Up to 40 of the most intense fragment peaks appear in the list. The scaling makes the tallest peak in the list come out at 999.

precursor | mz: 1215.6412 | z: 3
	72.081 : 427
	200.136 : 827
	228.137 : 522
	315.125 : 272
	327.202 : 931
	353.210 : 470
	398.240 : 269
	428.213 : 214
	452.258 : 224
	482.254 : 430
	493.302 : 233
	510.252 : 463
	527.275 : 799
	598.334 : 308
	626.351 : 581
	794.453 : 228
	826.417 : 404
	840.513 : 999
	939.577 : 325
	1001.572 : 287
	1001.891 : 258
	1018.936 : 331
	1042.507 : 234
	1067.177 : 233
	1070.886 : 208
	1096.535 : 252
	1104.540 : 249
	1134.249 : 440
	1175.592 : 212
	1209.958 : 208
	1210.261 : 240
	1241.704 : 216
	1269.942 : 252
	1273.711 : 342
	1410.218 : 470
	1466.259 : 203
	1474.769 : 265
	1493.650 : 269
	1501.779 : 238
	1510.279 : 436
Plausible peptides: no peptide assigned

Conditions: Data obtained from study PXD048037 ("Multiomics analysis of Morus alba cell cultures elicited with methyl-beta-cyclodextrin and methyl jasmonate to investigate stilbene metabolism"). The biological material was derived from Morus alba. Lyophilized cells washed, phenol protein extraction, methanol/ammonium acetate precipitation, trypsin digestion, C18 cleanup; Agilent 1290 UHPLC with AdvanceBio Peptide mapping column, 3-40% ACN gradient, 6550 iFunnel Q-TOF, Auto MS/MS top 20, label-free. Sample details: material: suspension culture cells; extract: total protein, phenol extraction, tryptic digest. Proteins were cut into peptides with trypsin. Setup: 6550 iFunnel Q-TOF LC/MS, CID.